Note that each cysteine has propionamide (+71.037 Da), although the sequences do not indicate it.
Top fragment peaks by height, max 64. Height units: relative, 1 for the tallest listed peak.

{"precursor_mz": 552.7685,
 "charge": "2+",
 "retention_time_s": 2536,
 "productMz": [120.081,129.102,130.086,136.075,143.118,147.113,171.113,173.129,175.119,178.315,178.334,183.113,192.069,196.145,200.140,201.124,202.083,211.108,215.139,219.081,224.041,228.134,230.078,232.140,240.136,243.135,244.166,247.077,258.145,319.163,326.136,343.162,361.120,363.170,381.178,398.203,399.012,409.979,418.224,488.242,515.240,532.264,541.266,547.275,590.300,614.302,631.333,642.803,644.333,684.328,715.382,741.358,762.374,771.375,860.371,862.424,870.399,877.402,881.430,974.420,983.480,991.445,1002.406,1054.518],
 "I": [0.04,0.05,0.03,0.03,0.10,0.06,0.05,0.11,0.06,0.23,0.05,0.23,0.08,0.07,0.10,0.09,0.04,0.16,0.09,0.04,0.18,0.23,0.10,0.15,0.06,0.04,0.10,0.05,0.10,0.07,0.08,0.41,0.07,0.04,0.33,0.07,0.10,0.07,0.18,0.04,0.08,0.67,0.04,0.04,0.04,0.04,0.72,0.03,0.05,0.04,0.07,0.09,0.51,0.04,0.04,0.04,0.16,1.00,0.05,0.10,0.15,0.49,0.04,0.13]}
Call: LNDMVNWGR, confident, 99%
Modifications: none
Chemical formula: C47H73N15O14S
Error: +3.8 ppm
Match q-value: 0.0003
Order not shown by the fragments: none
Fragment assignments:
y(1) +R	175.12
y(2) +G	232.14
y(3) +W	418.22
y(4) +N	532.26
y(5) +V	631.33
y(6) +M	762.37
y(7) +D	877.40
y(8) +N	991.45
b(2) +LN	228.13
b(3) +D	343.16
y(4)-NH3	515.24
y(5)-NH3	614.30
y(7)-NH3	860.37
y(8)-NH3	974.42
b(2)-NH3	211.11
b(3)-NH3	326.14
a(2)	200.14
int(ND-CO)	202.08
int(DM-CO)	219.08
int(ND)	230.08
int(DM)	247.08
int(NDM)	361.12

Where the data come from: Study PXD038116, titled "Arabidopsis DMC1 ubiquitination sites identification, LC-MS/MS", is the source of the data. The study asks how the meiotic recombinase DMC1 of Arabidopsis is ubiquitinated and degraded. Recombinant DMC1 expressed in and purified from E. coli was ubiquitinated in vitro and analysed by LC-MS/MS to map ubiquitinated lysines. Sample details: organism: Arabidopsis thaliana; material: recombinant DMC1 protein purified from Escherichia coli; treatment: in vitro ubiquitination assay. Protease used: trypsin. Analysis was carried out on Orbitrap Fusion Lumos.